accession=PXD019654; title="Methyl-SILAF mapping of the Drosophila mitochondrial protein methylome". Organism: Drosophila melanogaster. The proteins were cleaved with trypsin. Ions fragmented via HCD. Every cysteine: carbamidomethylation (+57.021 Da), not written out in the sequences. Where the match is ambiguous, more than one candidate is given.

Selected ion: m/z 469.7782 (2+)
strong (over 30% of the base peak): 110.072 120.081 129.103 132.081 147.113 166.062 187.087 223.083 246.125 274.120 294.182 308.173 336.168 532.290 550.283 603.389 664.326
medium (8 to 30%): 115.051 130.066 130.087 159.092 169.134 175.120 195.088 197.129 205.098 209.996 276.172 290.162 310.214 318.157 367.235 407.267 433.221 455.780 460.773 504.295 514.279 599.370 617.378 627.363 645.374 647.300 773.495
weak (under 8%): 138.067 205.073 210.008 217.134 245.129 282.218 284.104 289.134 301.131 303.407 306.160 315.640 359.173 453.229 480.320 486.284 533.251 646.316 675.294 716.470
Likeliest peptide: [+27.9949]-HGLPVIFK, probable, 90%
Monoisotopic mass: 937.5385 Da | Precursor error: +3.5 ppm | Intensity explained: 58% | Bonds covered: 7 of 7 | Protein: Pyruvate carboxylase (Pcb, Q0E9E2) | Location: 189-196 | Species: Drosophila melanogaster | Neutral mass: 937.542 Da | Order not fixed by the main ion series: none
Assignments: 110.072 (Imm-H), 120.081 (Imm-F), 129.103 (y1-H2O), 130.087 (y1-NH3), 138.067 (a1), 147.113 (y1), 166.062 (b1), 169.134 (internal PV-CO), 195.088 (a2), 197.129 (internal PV), 205.073 (b2-H2O), 223.083 (b2), 276.172 (y2-H2O), 294.182 (y2), 308.173 (a3), 310.214 (internal LPV), 318.157 (b3-H2O), 336.168 (b3), 367.235 (internal GLPV), 407.267 (y3), 433.221 (b4), 460.773 (precursor-H2O²⁺), 504.295 (a5), 514.279 (b5-H2O), 532.290 (b5), 603.389 (y5), 617.378 (a6), 627.363 (b6-H2O), 645.374 (b6), 716.470 (y6), 773.495 (y7)